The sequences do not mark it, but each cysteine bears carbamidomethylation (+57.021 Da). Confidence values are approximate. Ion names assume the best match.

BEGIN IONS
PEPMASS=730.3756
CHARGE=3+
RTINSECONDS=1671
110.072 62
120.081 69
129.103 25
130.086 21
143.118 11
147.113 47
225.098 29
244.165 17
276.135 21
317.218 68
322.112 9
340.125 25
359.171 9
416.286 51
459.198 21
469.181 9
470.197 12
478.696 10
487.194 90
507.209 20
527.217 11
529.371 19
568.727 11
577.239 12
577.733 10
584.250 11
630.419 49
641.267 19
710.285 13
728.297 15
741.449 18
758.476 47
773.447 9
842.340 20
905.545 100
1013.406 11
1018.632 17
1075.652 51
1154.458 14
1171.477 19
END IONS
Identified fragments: 147.113 is y1 +K; 317.218 is y3 +GL; 416.286 is y4 +V; 529.371 is y5 +I; 630.419 is y6 +T; 758.476 is y7 +Q; 905.545 is y8 +F; 1018.632 is y9 +L; 1075.652 is y10 +G; 225.098 is b2 +HS; 340.125 is b3 +D; 487.194 is b4 +F; 584.250 is b5 +P; 641.267 is b6 +G; 728.297 is b7 +S; 842.340 is b8 +N; 478.696 is b9++ +N; 1013.406 is b10 +G; 507.209 is b10++; 1171.477 is b12 +TG; 129.103 is y1-H2O; 130.086 is y1-NH3; 741.449 is y7-NH3; 322.112 is b3-H2O; 469.181 is b4-H2O; 710.285 is b7-H2O; 1154.458 is b12-NH3; 577.239 is b12-H2O++; 577.733 is b12-NH3++; 459.198 is a4; 276.135 is internal FQ; 470.197 is internal PGSNN; 527.217 is internal PGSNNG; 110.072 is H immonium; 120.081 is F immonium
Match: HSDFPGSNNGTGLFQTIVGLK, probability 99%
Formula: C97H149N27O31; Theoretical neutral mass: 2188.0913 Da; Mass error: +6.2 ppm; Intensity explained: 95%; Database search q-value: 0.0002; Taxon: Brachypodium distachyon; Precursor neutral mass: 2188.105 Da; Stretches of unproven order: H1-S2, G19-L20

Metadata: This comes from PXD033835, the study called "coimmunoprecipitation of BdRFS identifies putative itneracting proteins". Organism of origin: Brachypodium distachyon. Experimental condition: material: leaf; health: healthy; extract: co-immunoprecipitation eluate, in-gel trypsin digest. The proteins underwent trypsin digestion. The measurements used Q Exactive HF as the mass spectrometer and HCD for fragmentation.